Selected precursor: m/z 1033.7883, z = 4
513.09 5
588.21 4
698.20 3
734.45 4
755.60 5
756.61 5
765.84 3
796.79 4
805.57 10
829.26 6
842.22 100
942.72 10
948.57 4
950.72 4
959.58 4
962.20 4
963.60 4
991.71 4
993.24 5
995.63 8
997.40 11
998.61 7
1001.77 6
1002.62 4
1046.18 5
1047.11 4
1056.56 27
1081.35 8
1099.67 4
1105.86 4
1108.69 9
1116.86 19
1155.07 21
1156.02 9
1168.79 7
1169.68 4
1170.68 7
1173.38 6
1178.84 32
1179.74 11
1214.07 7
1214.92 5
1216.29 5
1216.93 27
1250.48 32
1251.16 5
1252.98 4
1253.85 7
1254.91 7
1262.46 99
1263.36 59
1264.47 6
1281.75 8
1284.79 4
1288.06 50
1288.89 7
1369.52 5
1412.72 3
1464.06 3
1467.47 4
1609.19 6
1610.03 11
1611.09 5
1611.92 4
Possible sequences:
* DGVLTLANNVTPAKDVPPLSETEATPVPIKDMEIAQTQK via the M+1 peak | unlikely
* DGVLTLANN[+0.9840]VTPAKDVPPLSETEATPVPIKDMEIAQTQK | unlikely
* DGVLTLAN[+0.9840]NVTPAKDVPPLSETEATPVPIKDMEIAQTQK | unlikely
Precursor neutral mass: 4131.124 Da (M+1 peak)
Peak labels, assuming the first: 948.57 -> y8, 1108.69 -> y20++, 1262.46 -> y23++ +PPL, 842.22 -> y23+++, 1155.07 -> y32+++, 997.40 -> b10, 1216.93 -> b24++, 1116.86 -> y31+++ or b22++

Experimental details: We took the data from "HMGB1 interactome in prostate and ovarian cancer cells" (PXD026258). The biological material was derived from Homo sapiens. The peptides result from digestion with trypsin. Fragmentation by CID; spectra measured on LTQ Orbitrap Velos. Fragment masses are of low resolution, good to about 0.5 m/z.